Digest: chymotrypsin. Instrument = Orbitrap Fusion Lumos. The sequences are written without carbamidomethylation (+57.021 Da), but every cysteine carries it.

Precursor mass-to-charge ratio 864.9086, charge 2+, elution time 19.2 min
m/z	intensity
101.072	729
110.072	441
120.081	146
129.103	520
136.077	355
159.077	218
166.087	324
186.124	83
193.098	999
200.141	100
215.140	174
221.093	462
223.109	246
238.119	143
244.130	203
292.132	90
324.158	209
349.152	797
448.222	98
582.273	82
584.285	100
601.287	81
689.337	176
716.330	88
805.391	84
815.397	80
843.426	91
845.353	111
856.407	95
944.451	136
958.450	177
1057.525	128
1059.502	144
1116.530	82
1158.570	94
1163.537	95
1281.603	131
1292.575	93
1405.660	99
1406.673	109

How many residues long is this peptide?
15 amino acid residues.

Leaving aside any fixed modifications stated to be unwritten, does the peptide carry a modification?
No, there is none to report.

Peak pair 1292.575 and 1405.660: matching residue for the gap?
The two peaks differ by 113.085; this matches leucine or isoleucine (L/I), residue mass 113.084.

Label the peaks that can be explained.
166.09 y1+, 223.11 y2+, 324.16 y3+, 1281.60 y11+, 221.09 b2+, 349.15 b3+, 448.22 b4+, 805.39 b7+, 1163.54 b10+, 582.27 b10++, 1292.58 b11+, 1405.66 b12+, 193.10 a2+, 856.41 prec-NH3++, 159.08 int(TG), 215.14 int(LT), 244.13 int(DK), 292.13 int(YQ), 101.07 imm Q, 120.08 imm F, 136.08 imm Y, 1406.67 b12+ M+1

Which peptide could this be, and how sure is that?
  GYQVDKNKDDELTGF | 99%